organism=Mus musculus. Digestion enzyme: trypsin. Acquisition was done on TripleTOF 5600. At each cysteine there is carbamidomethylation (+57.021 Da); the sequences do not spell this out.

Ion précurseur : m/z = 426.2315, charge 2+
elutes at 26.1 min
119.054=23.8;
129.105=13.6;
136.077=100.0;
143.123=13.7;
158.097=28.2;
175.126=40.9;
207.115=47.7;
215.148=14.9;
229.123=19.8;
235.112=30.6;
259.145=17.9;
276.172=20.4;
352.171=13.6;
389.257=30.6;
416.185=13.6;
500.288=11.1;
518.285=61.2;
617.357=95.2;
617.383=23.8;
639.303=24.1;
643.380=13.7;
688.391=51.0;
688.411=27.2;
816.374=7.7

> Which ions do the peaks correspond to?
{"276.172": "y2 +TR", "389.257": "y3 +I", "518.285": "y4 +E", "617.357": "y5 +V", "688.391": "y6 +A", "235.112": "b2 +YA", "259.145": "y2-NH3", "500.288": "y4-H2O", "207.115": "a2", "136.077": "Y immonium"}

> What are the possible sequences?
YAVEITR
Confidence: 0.95

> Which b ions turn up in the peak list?
b2.

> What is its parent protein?
ATP-binding cassette sub-family A member 13 (Abca13, Q5SSE9), residues 1879 to 1885.